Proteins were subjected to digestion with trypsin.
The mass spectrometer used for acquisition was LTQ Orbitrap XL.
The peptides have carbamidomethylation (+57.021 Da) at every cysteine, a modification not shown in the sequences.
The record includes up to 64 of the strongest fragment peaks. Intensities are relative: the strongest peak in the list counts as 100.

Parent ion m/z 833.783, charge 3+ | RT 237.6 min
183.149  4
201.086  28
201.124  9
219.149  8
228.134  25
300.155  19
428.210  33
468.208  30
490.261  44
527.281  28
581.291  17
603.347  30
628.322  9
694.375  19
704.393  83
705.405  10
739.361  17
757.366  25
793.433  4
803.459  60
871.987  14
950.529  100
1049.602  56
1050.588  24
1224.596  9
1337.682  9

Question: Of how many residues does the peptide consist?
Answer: It has 23 residues.

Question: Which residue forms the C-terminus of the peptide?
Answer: Lysine (K).

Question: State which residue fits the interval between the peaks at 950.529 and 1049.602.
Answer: The match is valine (V): gap 99.073, residue mass 99.068.

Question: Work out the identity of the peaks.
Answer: 201.086 b2, 201.124 int. VT, 228.134 int. VQ, 300.155 b3, 428.210 b4, 468.208 int. PTGPD, 490.261 y4, 527.281 b5, 581.291 int. PTGPDL, 603.347 y5, 628.322 b6, 704.393 y6, 739.361 b7-H2O, 757.366 b7, 803.459 y7, 871.987 y16^2+, 950.529 y8, 1049.602 y9

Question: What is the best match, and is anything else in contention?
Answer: {"AEVQVTEPTGPDLLVFVTLNQTK": 0.99}